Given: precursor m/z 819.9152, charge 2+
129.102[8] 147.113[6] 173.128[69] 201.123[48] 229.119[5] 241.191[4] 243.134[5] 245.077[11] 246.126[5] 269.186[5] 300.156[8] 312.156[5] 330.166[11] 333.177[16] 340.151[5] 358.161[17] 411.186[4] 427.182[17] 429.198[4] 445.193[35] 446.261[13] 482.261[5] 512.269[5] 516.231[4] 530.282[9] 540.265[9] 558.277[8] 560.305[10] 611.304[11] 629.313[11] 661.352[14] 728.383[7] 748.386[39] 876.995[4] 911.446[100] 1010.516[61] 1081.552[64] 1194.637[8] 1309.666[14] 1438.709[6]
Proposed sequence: SLEDLAVYSTNLGEK
Reliability: 0.99
Modifications: none
Elemental formula: C71H115N17O27
Theoretical neutral mass: 1637.8148 Da
Precursor error: +0.6 ppm
Intensity explained: 95%
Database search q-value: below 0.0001
From protein: A-type ATP synthase subunit I (atpI, A0A060HN12)
Residues: 180-194
Neutral mass: 1637.816 Da
Interpreted peaks:
147.113	y1
333.177	y3
446.261	y4
560.305	y5
661.352	y6
748.386	y7
911.446	y8
1010.516	y9
1081.552	y10
1194.637	y11
1309.666	y12
1438.709	y13
201.123	b2
330.166	b3
445.193	b4
558.277	b5
629.313	b6
728.383	b7
129.102	y1-H2O
312.156	b3-H2O
427.182	b4-H2O
540.265	b5-H2O
611.304	b6-H2O
173.128	a2
530.282	a5
229.119	DL internal
243.134	LE internal
245.077	ED internal
300.156	DLA internal
340.151	LED-H2O internal
358.161	LED internal
429.198	EDLA internal

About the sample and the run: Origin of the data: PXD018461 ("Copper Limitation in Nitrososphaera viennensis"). Organism of origin: Nitrososphaera viennensis EN76. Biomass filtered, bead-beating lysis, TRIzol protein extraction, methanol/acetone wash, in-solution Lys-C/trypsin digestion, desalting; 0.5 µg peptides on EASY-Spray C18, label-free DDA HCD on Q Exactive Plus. Cleavage enzyme: trypsin. Instrument | Q Exactive Plus. Fragment peaks have been charge-reduced to 1+ wherever their charge could be determined.